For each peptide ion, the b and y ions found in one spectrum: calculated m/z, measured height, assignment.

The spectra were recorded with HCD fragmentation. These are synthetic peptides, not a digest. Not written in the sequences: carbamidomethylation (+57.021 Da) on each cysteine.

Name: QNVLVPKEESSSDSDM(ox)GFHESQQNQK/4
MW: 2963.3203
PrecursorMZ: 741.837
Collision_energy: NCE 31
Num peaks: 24
147.113 12 y1
243.109 28 b2
275.171 5 y2
342.177 18 b3
389.214 8 y3
455.261 5 b4
499.736 6 y8^2+
517.273 4 y4
675.299 19 y11^2+
686.276 4 y18^3+
732.363 15 y6
771.989 13 y20^3+
776.328 19 y13^2+
804.340 100 y21^3+
833.842 10 y14^2+
837.363 22 y22^3+
861.406 13 y7
877.358 16 y15^2+
920.874 12 y16^2+
964.390 18 y17^2+
998.465 12 y8
1028.911 10 y18^2+
1093.432 15 y19^2+
1206.006 12 y21^2+

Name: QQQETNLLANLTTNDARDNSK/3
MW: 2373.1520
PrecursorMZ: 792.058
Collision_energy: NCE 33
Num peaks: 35
147.113 11 y1
234.145 10 y2
257.124 28 b2
345.680 8 y6^2+
348.188 15 y3
385.183 4 b3
460.215 6 y8^2+
463.215 7 y4
510.739 13 y9^2+
514.226 2 b4
561.263 24 y10^2+
617.805 15 y11^2+
619.316 10 y5
674.826 22 y12^2+
690.353 64 y6
710.345 45 y13^2+
729.316 12 b6
766.887 32 y14^2+
805.380 15 y7
823.429 14 y15^2+
842.400 9 b7
880.450 10 y16^2+
919.423 27 y8
930.974 13 y17^2+
955.484 2 b8
995.495 8 y18^2+
1020.470 68 y9
1026.521 2 b9
1059.525 5 y19^2+
1121.518 100 y10
1123.554 17 y20^2+
1234.602 27 y11
1348.645 37 y12
1419.682 48 y13
1532.766 16 y14

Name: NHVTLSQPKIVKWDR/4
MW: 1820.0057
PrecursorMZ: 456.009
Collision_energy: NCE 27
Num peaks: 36
175.119 10 y1
238.616 6 y3^2+
252.109 35 b2
283.158 1 b5^2+
290.146 9 y2
302.664 3 y4^2+
326.674 5 b6^2+
347.878 20 y8^3+
351.178 15 b3
408.740 4 y6^2+
419.575 5 y10^3+
452.225 27 b4
457.270 5 y11^3+
472.787 7 y7^2+
476.225 45 y3
490.952 11 y12^3+
511.296 1 b13^3+
521.314 100 y8^2+
523.975 14 y13^3+
549.639 1 b14^3+
559.819 8 b10^2+
565.309 11 b5
569.662 2 y14^3+
585.343 3 y9^2+
604.320 10 y4
609.354 5 b11^2+
628.859 32 y10^2+
652.341 8 b6
673.401 2 b12^2+
685.401 18 y11^2+
703.389 8 y5
735.925 13 y12^2+
780.400 4 b7
816.473 8 y6
944.568 1 y7
1041.620 3 y8

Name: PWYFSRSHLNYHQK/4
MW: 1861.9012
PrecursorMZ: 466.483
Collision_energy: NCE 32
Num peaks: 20
147.113 100 y1
275.171 23 y2
284.139 66 b2
288.150 6 y4^2+
345.172 30 y5^2+
401.714 9 y6^2+
412.230 48 y3
447.203 21 b3
462.722 13 b7^2+
472.909 7 y11^3+
527.264 22 y12^3+
531.251 34 b8^2+
575.294 30 y4
591.810 6 y9^2+
635.326 26 y10^2+
644.815 43 b10^2+
708.860 91 y11^2+
726.346 27 b11^2+
790.392 57 y12^2+
802.421 20 y6

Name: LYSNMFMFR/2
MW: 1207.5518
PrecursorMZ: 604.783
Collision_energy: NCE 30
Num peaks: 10
175.119 7 y1
277.155 15 b2
322.187 6 y2
364.187 2 b3
453.228 9 y3
600.296 22 y4
731.337 12 y5
845.380 15 y6
932.412 100 y7
1095.475 17 y8

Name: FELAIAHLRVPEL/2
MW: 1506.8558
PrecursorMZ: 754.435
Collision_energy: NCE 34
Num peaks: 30
132.102 4 y1
277.118 91 b2
358.197 31 y3
390.202 53 b3
432.259 14 y7^2+
457.266 4 y4
461.239 36 b4
467.777 9 y8^2+
524.319 9 y9^2+
526.306 9 b9^2+
559.838 14 y10^2+
574.324 5 b5
575.840 3 b10^2+
613.367 22 y5
616.380 17 y11^2+
624.367 1 b11^2+
645.361 3 b6
680.901 5 y12^2+
688.888 5 b12^2+
726.451 29 y6
782.420 6 b7
863.510 57 y7
895.504 3 b8
934.547 100 y8
1047.631 45 y9
1051.605 10 b9
1118.668 42 y10
1150.673 9 b10
1231.752 19 y11
1360.795 2 y12

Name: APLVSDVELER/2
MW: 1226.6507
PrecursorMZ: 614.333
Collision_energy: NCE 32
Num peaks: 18
169.097 45 b2
175.119 20 y1
282.181 40 b3
304.162 3 y2
381.250 10 b4
417.246 9 y3
468.282 1 b5
546.288 8 y4
578.814 30 y10^2+
583.309 2 b6
645.357 32 y5
682.377 4 b7
760.384 17 y6
811.420 1 b8
847.416 100 y7
946.484 79 y8
1059.568 46 y9
1156.621 3 y10

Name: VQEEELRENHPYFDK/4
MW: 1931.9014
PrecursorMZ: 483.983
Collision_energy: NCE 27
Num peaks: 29
147.113 14 y1
228.134 21 b2
262.140 3 y2
335.166 43 y5^2+
357.177 2 b3
403.695 2 y6^2+
409.208 6 y3
422.202 1 b10^3+
440.223 8 y10^3+
460.717 4 y7^2+
483.237 5 y11^3+
486.219 1 b4
525.238 1 y8^2+
526.251 10 y12^3+
557.930 6 b13^3+
564.270 11 b9^2+
569.265 100 y13^3+
572.271 7 y4
596.273 1 b14^3+
603.289 2 y9^2+
611.952 38 y14^3+
632.799 3 b10^2+
659.831 5 y10^2+
669.324 27 y5
724.352 7 y11^2+
788.873 9 y12^2+
806.383 1 y6
853.394 3 y13^2+
1127.533 2 b9

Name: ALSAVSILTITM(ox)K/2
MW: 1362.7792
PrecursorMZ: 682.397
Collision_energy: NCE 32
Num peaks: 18
147.113 4 y1
185.128 45 b2
272.160 28 b3
294.148 15 y2
343.198 22 b4
395.196 46 y3
442.266 11 b5
508.280 20 y4
529.298 5 b6
609.328 45 y5
642.382 2 b7
722.412 53 y6
755.466 1 b8
835.496 23 y7
922.528 100 y8
1021.596 34 y9
1092.633 13 y10
1179.665 35 y11